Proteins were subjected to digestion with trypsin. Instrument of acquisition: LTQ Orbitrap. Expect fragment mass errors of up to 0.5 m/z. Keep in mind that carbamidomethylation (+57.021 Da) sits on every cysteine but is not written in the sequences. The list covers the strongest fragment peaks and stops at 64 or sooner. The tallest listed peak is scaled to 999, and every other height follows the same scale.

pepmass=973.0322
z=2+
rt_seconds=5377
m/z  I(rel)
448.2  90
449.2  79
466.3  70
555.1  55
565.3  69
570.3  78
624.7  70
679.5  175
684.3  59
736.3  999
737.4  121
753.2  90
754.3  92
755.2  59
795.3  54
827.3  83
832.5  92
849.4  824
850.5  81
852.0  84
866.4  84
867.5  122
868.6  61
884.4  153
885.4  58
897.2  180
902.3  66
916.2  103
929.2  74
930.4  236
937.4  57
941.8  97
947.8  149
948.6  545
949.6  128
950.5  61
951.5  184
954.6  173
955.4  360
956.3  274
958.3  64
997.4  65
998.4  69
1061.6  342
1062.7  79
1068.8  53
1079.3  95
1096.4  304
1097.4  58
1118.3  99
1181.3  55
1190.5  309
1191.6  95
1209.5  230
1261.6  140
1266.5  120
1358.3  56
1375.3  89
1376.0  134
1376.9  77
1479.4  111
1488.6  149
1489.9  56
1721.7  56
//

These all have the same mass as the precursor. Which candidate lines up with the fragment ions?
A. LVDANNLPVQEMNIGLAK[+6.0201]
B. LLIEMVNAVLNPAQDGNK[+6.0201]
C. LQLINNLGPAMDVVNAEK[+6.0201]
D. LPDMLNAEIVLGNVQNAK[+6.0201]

D, LPDMLNAEIVLGNVQNAK[+6.0201]. The b and y ions that match come to 3 for A, 5 for B, 4 for C and 23 for D.

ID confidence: near certain
Assigned peaks: 466.3 is y4+ | 565.3 is y5+ | 736.3 is y7+ | 849.4 is y8+ | 948.6 is y9+ | 1061.6 is y10+ | 1190.5 is y11+ | 1261.6 is y12+ | 1488.6 is y14+ | 570.3 is b5+ | 684.3 is b6+ | 884.4 is b8+ | 997.4 is b9+ | 1096.4 is b10+ | 1209.5 is b11+ | 1266.5 is b12+ | 1721.7 is b16+ | 448.2 is y4-H2O+ | 832.5 is y8-NH3+ | 930.4 is y9-H2O+ | 866.4 is b8-H2O+ | 1079.3 is b10-NH3+ | 679.5 is y6+ or y13-H2O++ | 850.5 is y8+ isotope | 885.4 is b8+ isotope | 949.6 is y9+ isotope | 1062.7 is y10+ isotope | 1097.4 is b10+ isotope